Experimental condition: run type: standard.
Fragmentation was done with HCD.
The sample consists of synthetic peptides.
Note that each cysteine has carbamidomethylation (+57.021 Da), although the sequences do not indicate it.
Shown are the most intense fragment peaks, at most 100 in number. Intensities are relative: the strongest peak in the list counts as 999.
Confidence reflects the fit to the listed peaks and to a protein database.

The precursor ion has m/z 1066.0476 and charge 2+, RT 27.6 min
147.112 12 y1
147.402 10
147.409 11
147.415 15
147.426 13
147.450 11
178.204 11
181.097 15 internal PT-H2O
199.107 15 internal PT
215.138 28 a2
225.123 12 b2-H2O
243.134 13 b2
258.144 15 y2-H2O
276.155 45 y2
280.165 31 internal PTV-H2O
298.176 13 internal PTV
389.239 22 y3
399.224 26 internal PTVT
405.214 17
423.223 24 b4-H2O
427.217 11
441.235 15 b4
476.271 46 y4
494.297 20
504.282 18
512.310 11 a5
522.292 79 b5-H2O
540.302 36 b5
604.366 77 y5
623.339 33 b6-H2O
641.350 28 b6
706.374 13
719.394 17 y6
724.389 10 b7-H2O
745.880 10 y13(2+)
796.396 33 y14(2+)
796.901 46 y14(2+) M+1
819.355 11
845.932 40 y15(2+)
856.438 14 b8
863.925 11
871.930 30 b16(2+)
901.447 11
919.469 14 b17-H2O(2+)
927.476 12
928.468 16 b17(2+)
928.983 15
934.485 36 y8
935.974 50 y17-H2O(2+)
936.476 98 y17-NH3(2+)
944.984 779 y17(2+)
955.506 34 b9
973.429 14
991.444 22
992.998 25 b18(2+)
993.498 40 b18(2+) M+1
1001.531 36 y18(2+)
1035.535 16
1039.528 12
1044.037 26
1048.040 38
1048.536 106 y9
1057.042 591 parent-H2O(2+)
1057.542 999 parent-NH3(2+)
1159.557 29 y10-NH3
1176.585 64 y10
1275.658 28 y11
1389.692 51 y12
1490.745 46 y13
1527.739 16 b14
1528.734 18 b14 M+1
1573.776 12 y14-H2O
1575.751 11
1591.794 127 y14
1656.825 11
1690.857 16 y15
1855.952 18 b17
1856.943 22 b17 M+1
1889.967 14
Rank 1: ELPTVTTNVQNSQDKSIEK (prob. 99%)
Mods: none; Calculated monoisotopic mass: 2130.0804 Da; Precursor mass error: +0.1 ppm; Backbone bonds with an ion: 16 of 18; Order not shown by the fragments: P3-T4, S12-Q13